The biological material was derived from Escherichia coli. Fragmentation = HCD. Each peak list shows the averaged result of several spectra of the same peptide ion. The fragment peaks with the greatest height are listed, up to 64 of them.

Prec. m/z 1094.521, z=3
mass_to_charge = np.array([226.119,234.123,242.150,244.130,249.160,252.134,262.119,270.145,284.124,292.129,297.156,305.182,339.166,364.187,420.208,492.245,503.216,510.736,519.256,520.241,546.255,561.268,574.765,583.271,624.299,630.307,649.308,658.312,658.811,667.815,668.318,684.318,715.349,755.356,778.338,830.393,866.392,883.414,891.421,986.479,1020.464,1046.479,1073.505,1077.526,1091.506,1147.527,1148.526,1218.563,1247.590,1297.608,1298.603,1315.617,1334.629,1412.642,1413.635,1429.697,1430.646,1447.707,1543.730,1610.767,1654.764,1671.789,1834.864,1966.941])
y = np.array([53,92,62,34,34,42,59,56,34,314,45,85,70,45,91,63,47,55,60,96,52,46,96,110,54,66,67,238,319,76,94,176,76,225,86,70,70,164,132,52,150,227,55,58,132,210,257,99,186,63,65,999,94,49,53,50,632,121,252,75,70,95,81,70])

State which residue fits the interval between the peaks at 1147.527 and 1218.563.
The separation is 71.036, consistent with alanine (A) at residue mass 71.037.

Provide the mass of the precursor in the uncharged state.
3280.541 Da, where the mass equals 3 times (m/z − 1.00728).

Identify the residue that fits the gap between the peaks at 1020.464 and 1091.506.
The step is 71.042; alanine (A) has residue mass 71.037 and matches it.

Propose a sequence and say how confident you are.
- NFKEGSDIEAGVSLYQIDPATYQATYDSAK, high, 99%

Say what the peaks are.
1315.617 y12
1430.646 y13
658.811 b13-H2O 2+
292.129 YQ internal
1148.526 b11
1543.730 y14
658.312 y12 2+
1046.479 y9
755.356 y7
1147.527 y10
1247.590 b12
684.318 y6
883.414 y8
1020.464 b9
891.421 b8
1091.506 b10
1447.707 b14
583.271 y5
1218.563 y11
520.241 YQID internal
574.765 b11 2+
1671.789 y15
668.318 b13 2+ M+1
1334.629 b13
234.123 a2
420.208 y4
778.338 b7
305.182 y3
1834.864 y16
715.349 b14-H2O 2+
667.815 b13 2+
1610.767 b15
1654.764 y15-NH3
866.392 y8-NH3
1966.941 b18
649.308 y12-H2O 2+
1298.603 y12-H2O M+1
1297.608 y12-H2O
492.245 SLYQ internal
242.150 QI internal
519.256 b4
262.119 b2
270.145 PAT internal
510.736 b9 2+
624.299 b12 2+
226.119 GVS-H2O internal
1413.635 y13-H2O M+1
546.255 b10 2+
1429.697 b14-H2O
1412.642 y13-H2O
561.268 PATYQ internal
364.187 SLY internal
252.134 PAT-H2O internal
284.124 DPA internal
244.130 GVS internal

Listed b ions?
b2, b4, b7, b8, b9, b10, b11, b12, b13, b14, b15 and b18.

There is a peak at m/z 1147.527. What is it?
It is y10 at m/z 1147.527: the last 10 residues (TYQATYDSAK), charge 1+.

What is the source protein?
Multidrug efflux pump subunit AcrA (acrA, P0AE06), residues 80 to 109.